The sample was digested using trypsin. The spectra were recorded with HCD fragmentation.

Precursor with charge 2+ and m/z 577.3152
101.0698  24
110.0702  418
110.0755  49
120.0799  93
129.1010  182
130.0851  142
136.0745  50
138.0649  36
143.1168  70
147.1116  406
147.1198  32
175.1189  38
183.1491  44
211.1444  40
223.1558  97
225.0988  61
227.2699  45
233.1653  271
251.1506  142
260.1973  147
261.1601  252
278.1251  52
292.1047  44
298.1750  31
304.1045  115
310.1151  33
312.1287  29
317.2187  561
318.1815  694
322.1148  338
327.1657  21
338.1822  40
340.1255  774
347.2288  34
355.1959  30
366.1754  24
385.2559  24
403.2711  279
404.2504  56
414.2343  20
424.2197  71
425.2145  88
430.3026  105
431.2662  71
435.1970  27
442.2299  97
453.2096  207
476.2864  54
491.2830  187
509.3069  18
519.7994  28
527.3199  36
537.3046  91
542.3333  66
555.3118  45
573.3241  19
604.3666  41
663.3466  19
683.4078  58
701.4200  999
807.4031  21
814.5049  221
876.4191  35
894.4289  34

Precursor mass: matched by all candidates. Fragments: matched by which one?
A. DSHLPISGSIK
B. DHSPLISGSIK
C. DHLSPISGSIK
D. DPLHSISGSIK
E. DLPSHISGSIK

A fits best. Matched b and y ions stand at 15 for A, 12 for B, 13 for C, 10 for D and 10 for E.

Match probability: 0.99
Ion assignments: 701.4200 = y7, 340.1255 = b3, 110.0702 = imm(H), 147.1116 = y1, 322.1148 = b3-18, 814.5049 = y8, 453.2096 = b4, 491.2830 = y5, 129.1010 = y1-18, 260.1973 = y2, 251.1506 = internal HL, 130.0851 = y1-17, 442.2299 = internal PISGS, 223.1558 = internal HL-28, 425.2145 = a4, 225.0988 = internal SH, 683.4078 = y7-18, 404.2504 = y4, 476.2864 = y9(2+), 555.3118 = internal PISGSI, 183.1491 = internal LP-28, 604.3666 = y6, 338.1822 = internal SHL, 211.1444 = internal LP, 876.4191 = b9-18, 347.2288 = y3, 894.4289 = b9, 298.1750 = internal PIS, 355.1959 = internal PISG, 312.1287 = a3, 519.7994 = y10(2+), 435.1970 = b4-18, 807.4031 = b8, 663.3466 = b6